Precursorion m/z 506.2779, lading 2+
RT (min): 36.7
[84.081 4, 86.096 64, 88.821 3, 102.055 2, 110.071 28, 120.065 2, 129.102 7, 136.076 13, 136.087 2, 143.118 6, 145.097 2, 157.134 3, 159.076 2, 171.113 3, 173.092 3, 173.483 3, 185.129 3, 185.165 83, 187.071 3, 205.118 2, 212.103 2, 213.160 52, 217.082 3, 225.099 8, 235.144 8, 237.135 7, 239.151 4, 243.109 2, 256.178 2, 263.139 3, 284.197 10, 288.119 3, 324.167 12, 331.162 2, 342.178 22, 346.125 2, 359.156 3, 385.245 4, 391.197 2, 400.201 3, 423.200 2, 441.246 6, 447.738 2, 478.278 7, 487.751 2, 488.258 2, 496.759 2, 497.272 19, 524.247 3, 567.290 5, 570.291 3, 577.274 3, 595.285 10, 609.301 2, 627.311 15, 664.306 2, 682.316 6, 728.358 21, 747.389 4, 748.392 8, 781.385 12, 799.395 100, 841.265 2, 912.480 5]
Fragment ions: 86.096 imm. L/I, 102.055 imm. E, 110.071 imm. H, 145.097 int. AT-CO, 157.134 int. IA-CO, 159.076 int. TG, 173.092 int. AT, 185.129 int. IA, 185.165 a2, 187.071 int. GE, 205.118 y2, 213.160 b2, 225.099 int. HS, 237.135 int. VH, 284.197 b3, 288.119 int. TGE, 324.167 y3-H2O, 342.178 y3, 359.156 int. ATGE, 385.245 b4, 391.197 y8-H2O²⁺, 400.201 y8²⁺, 423.200 int. GEVH, 441.246 y4, 447.738 b9²⁺, 497.272 prec-H2O²⁺, 570.291 y5, 609.301 y6-H2O, 627.311 y6, 728.358 y7, 781.385 y8-H2O, 799.395 y8, 912.480 y9
Top candidate: VIATGEVHSV [0.99]
Intensity explained: 80%; Backbone bonds with an ion: 9 of 9; From protein: GDP-mannose 4,6 dehydratase (GMDS, O60547); Protein positions: 272-281; Stretches of unproven order: none

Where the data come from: Organism(s): Homo sapiens. Sample conditions: run type: fraction series; strain: SK-N-MC expressing HLA-A*02:01; material: cells; health: Ewing sarcoma; treatment: interferon gamma; dose: 100 IU/mL; time: 24 h; extract: HLA class I peptides (bb7.2 immunoprecipitation); fraction: 2. There was no protease digestion in this experiment. The instrument was Orbitrap Fusion, and the fragmentation method was HCD.